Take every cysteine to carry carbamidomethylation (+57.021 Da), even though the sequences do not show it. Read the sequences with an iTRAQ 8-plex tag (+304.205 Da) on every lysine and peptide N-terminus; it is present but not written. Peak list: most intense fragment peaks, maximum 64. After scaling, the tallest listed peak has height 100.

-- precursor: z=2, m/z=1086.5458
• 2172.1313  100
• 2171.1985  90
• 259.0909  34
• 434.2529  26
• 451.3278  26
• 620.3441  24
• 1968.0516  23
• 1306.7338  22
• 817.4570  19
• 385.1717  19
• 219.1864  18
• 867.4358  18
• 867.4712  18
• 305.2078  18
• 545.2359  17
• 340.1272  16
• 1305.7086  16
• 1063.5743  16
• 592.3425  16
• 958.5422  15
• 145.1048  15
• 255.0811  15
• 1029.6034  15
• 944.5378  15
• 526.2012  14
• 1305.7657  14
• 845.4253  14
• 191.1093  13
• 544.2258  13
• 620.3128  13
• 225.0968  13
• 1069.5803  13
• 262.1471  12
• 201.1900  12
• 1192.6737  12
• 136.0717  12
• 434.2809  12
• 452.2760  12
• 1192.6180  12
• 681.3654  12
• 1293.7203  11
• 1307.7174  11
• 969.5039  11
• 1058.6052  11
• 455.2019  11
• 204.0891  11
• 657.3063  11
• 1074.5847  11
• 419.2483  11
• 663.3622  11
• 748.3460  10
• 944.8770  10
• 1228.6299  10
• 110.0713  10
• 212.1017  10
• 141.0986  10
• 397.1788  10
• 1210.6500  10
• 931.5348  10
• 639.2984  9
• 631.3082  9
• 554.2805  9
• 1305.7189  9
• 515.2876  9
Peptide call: EWPQIAYIPLIHSDW
Confidence: 0.99
Modified residues: only the fixed ones
Chemical formula: C98[13C]7H150N23[15N]O26
Calculated monoisotopic mass: 2171.1358 Da
Mass error: -27.1 ppm
Intensity explained: 19%
Bonds covered: 8 of 14
Protein's organism: Arachis hypogaea
Peak identities:
- 434.2529: b1
- 620.3441: b2
- 1968.0516: b14
- 867.4358: y7
- 592.3425: a2
- 958.5422: b5
- 526.2012: y4-18
- 544.2258: y4
- 1192.6180: b7
- 657.3063: y5
- 110.0713: immonium H
- 639.2984: y5-18
- 1305.7189: b8

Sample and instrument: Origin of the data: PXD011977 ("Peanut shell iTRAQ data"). The sample was sourced from Arachis hypogaea. Sample conditions: run type: fraction series; material: shell; extract: high-pH reversed-phase peptide fraction; itraq channels: mixed treatment conditions. The peptides come from proteins digested with trypsin. The instrument in this experiment was TripleTOF 5600.